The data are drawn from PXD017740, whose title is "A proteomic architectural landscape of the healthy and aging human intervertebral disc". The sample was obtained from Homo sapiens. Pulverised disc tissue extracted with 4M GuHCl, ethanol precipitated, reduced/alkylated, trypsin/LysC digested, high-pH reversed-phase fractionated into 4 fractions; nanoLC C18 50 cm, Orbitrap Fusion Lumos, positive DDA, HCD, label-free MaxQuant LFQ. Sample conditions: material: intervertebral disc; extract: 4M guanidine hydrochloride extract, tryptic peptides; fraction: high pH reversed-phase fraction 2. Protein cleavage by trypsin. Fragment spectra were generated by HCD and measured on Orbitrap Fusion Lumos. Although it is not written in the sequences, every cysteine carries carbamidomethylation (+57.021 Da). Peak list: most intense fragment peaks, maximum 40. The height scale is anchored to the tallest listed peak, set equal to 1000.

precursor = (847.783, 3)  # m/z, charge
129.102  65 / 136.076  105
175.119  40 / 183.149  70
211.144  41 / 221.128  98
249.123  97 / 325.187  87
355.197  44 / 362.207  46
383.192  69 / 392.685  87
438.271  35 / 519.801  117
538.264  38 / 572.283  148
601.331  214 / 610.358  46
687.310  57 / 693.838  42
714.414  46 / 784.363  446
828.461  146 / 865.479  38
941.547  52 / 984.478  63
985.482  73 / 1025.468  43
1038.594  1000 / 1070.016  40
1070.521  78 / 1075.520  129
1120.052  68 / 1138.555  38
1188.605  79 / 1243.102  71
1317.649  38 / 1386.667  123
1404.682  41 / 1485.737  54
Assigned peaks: 175.119 (y1), 601.331 (y5), 714.414 (y6), 828.461 (y7), 941.547 (y8), 1038.594 (y9), 519.801 (y9^2), 249.123 (b2), 362.207 (b3), 1075.520 (b9), 538.264 (b9^2), 1188.605 (b10), 1317.649 (b11), 1404.682 (b12), 1386.667 (b12-18), 693.838 (b12-18^2), 1485.737 (b13-18), 221.128 (a2), 183.149 (internal PL-28), 211.144 (internal PL), 325.187 (internal PLN), 438.271 (internal PLNL), 136.076 (immonium Y)
Proposed peptides:
1. TFLYLDHNALESVPLNLPESLR (confidence 0.99)
Mods: none; Chemical formula: C116H181N29O35; Calculated mass: 2540.3275 Da; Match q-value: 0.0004; Taxon: Homo sapiens; Order not shown by the fragments: T1-F2, Y4-A9, P18-L21